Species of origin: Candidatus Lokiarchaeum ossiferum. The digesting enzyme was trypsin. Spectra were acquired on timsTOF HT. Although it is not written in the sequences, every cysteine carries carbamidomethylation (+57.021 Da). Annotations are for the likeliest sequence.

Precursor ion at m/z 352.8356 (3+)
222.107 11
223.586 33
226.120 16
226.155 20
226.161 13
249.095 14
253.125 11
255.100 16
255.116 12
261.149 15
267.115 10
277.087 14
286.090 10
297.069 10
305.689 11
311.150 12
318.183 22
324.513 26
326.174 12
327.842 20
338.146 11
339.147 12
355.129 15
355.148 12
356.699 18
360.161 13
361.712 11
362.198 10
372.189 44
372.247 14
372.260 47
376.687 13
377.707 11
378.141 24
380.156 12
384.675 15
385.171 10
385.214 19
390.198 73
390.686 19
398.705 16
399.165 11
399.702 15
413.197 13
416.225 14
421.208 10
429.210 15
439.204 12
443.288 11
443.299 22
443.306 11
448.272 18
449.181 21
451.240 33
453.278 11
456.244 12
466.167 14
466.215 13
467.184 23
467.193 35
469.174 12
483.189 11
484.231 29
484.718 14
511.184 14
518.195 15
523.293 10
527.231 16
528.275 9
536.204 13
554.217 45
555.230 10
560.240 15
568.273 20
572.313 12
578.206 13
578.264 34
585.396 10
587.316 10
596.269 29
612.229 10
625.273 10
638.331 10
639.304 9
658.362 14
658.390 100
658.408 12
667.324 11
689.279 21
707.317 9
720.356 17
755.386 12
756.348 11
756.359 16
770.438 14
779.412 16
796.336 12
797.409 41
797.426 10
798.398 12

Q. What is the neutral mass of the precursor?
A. 1055.485 Da. Working: subtract the proton mass 1.00728 from the m/z, then multiply by 3.

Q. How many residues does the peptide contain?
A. Number of residues: 9.

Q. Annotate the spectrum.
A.
b3: 338.146
y3-H2O: 372.189
y3: 390.198
b4-H2O: 449.181
b4: 467.193
y8-H2O++: 484.231
y8-NH3++: 484.718
b5-H2O: 536.204
b5: 554.217
y5-H2O: 572.313
b7: 796.336

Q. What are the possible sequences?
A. AEHESLENK
Posterior probability: 0.85

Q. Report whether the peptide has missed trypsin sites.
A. None.

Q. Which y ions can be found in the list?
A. y3.

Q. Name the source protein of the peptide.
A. IFT52 GIFT domain-containing protein (NEF87_003477, A0ABY6HUI4), residues 437 to 445.

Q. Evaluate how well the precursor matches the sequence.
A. m/z (calc) = 352.8367; error = -3.2 ppm.